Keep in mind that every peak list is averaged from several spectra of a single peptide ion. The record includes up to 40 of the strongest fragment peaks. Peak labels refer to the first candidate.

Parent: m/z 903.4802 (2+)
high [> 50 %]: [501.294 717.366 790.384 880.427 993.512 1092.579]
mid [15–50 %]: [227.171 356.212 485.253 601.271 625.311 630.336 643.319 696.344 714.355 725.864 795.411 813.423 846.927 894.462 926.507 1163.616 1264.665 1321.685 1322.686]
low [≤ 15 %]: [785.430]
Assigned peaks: 501.294 (y4), 630.336 (y5), 717.366 (y6), 880.427 (y7), 993.512 (y8), 1092.579 (y9), 1163.616 (y10), 1264.665 (y11), 1321.685 (y12), 725.864 (y13²⁺), 790.384 (y14²⁺), 846.927 (y15²⁺), 227.171 (b2), 356.212 (b3), 485.253 (b4), 643.319 (b6), 714.355 (b7), 813.423 (b8), 926.507 (b9), 625.311 (b6-H2O), 696.344 (b7-H2O), 795.411 (b8-H2O), 785.430 (a8), 894.462 (p-H2O²⁺), 1322.686 (y12 13C)
Proposed peptides:
  LLEEGTAVLYSEPEKK (confident)
Modified residues: none; Elemental formula: C81H132N18O28; Theoretical neutral mass: 1804.9458 Da; Share of listed intensity explained: 98%; Backbone bonds with an ion: 12 of 15

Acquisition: Sample source (organism): Zea mays. Fragmentation by CID.